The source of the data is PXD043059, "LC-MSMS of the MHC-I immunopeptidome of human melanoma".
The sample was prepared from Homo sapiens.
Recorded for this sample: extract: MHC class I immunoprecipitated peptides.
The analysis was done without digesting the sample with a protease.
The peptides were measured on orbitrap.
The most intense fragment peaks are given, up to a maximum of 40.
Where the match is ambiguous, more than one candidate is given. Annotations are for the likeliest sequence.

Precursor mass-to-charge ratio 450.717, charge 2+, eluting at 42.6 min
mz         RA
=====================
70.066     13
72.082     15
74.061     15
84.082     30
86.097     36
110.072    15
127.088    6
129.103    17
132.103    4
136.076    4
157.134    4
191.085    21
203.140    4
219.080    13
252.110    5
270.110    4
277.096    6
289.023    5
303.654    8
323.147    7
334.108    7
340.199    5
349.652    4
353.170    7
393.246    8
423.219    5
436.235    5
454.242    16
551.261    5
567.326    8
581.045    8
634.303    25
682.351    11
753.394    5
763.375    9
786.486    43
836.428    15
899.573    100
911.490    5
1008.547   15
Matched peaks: {"132.103": "y1 +I", "203.140": "y2 +A", "340.199": "y3 +H", "454.242": "y5 +GG", "567.326": "y6 +I", "682.351": "y7 +D", "753.394": "y8 +A", "219.080": "b2 +M(ox)A", "334.108": "b3 +D", "349.652": "b7^2", "270.110": "b3-CH4SO", "191.085": "a2", "252.110": "int GGH", "323.147": "int GGHA", "86.097": "imm(L/I)", "110.072": "imm(H)"}
Potential peptides:
1. M(ox)ADIGGHAI: 99%
Modified residues: oxidation on M1; Chemical formula: C37H61N11O13S; Theoretical neutral mass: 899.4171 Da; Share of listed intensity explained: 31%; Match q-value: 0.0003; Residues whose order the peaks leave open: none